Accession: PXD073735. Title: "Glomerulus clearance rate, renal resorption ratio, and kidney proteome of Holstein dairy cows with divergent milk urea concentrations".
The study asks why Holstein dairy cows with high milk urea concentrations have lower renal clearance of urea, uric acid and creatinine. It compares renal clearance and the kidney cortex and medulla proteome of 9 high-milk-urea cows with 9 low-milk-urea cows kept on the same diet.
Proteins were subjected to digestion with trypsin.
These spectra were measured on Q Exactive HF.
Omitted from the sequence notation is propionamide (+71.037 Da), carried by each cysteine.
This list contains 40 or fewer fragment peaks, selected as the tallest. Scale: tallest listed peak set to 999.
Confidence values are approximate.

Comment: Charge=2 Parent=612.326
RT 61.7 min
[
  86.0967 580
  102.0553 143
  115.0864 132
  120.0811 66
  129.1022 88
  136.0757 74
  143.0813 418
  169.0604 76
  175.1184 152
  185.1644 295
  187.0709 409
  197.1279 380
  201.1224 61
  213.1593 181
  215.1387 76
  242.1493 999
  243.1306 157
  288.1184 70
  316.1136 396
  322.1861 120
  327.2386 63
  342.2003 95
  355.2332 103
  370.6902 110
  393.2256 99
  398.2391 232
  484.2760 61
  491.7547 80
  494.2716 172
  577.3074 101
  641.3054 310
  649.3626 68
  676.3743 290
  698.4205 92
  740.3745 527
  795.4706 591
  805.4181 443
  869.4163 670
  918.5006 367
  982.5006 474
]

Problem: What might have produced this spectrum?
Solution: AAVLEVM[Oxidation]TAFR
Posterior probability: 99%

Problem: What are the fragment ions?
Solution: Imm-L/I at 86.0967, Imm-E at 102.0553, a2 at 115.0864, Imm-F at 120.0811, b2 at 143.0813, y1 at 175.1184, int(VL-CO) at 185.1644, int(VL) at 213.1593, b3 at 242.1493, y2 at 322.1861, a4 at 327.2386, int(VLE) at 342.2003, b4 at 355.2332, y6²⁺ at 370.6902, y3 at 393.2256, b5 at 484.2760, y8²⁺ at 491.7547, y4 at 494.2716, y5-CH4SO at 577.3074, y5 at 641.3054, y6-CH4SO at 676.3743, y6 at 740.3745, y7-CH4SO at 805.4181, y7 at 869.4163, y8-CH4SO at 918.5006, y8 at 982.5006

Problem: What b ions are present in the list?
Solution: b2, b3, b4 and b5.

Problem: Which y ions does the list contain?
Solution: y1, y2, y3, y4, y5, y6, y7 and y8.